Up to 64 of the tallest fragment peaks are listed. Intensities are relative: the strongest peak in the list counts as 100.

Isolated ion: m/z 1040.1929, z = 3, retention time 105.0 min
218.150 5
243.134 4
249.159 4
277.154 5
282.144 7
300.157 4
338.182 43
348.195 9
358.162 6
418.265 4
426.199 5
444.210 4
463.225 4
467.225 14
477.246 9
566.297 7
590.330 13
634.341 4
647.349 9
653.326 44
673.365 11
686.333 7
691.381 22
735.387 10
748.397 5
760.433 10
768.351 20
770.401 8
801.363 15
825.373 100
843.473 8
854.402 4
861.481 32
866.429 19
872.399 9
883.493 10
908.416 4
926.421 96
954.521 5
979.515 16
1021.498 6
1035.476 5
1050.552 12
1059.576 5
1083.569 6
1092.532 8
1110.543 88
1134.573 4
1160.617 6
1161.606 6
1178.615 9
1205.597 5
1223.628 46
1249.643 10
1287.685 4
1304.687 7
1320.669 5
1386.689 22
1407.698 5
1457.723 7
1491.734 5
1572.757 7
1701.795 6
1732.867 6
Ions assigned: y2 +YR = 338.182, y3 +E = 467.225, y4 +V = 566.297, y5 +S = 653.326, y6 +D = 768.351, y7 +G = 825.373, y8 +T = 926.421, y10 +AL = 1110.543, y11 +L = 1223.628, y12 +Y = 1386.689, y13 +A = 1457.723, y14 +D = 1572.757, y15 +E = 1701.795, b6 = 647.349, b7 +L = 760.433, b8 +T = 861.481, b10 +PT = 1059.576, b11 +T = 1160.617, b13 +GS = 1304.687, b17 = 1732.867, y8-H2O = 908.416, y9-H2O = 1021.498, y10-H2O = 1092.532, b8-H2O = 843.473, internal EL = 243.134, internal YL-CO = 249.159, internal YL = 277.154, internal TPT-H2O = 282.144, internal TPT = 300.157, internal AYL = 348.195, internal LED = 358.162, internal PTTGS = 444.210, internal PLHE = 477.246, internal PLHEL = 590.330, internal PLHELT = 691.381
Best candidate: GIPLHELTPTTGSLEDAYLALTGDSVEYR
Posterior probability: 0.99
Other contenders: none in contention
Modified residues: none
Molecular formula: C138H216N34O48
Monoisotopic mass: 3117.5506 Da
Share of listed intensity explained: 76%
Bonds covered: 19 of 28
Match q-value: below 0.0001
Measured neutral mass: 3117.557 Da

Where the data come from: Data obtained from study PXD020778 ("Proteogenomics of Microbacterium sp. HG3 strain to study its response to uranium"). organism=Microbacterium sp. The sample: strain: HG3. Digestion protease: trypsin. Tandem mass spectra were obtained on Q Exactive HF.